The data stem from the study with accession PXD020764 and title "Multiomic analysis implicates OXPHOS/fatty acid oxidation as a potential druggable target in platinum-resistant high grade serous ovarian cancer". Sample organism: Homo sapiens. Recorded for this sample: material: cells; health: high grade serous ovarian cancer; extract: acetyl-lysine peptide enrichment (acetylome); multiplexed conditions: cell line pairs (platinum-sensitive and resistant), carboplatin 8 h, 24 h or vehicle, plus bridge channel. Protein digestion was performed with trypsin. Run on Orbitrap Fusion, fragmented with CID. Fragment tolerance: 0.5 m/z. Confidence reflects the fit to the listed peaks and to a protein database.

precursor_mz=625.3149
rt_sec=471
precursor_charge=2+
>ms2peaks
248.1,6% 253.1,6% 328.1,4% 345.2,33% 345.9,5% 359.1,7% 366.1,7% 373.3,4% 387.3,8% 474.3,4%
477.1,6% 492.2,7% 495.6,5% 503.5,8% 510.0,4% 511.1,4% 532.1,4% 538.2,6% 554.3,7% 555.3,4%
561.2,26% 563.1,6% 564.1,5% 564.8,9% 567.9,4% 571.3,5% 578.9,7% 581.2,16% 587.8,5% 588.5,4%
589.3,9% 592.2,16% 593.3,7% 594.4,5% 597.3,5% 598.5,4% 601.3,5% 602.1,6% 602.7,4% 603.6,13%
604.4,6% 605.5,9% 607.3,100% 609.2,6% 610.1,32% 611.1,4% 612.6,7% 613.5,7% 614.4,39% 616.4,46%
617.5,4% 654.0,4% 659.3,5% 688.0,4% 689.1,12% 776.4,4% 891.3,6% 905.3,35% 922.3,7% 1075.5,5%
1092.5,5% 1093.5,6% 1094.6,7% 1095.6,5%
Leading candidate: (tmt)-ENSESEK(ac)R - 0.85
Modified residues: a TMT 6/10/11-plex tag on the N-terminus and acetylation on K7
Elemental formula: C47[13C]4H85N14[15N]O21
Precursor mass error: +0.3 ppm
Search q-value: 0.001
Organism: Homo sapiens
Precursor neutral mass: 1248.615 Da
Order not fixed by the main ion series: N2-E4
Annotated peaks: 328.1 [y2-NH3], 345.2 [y2], 359.1 [b1], 474.3 [y3], 561.2 [y4], 616.4 [precursor-H2O(2+)], 689.1 [b4], 776.4 [b5], 891.3 [y7], 905.3 [b6], 1075.5 [b7]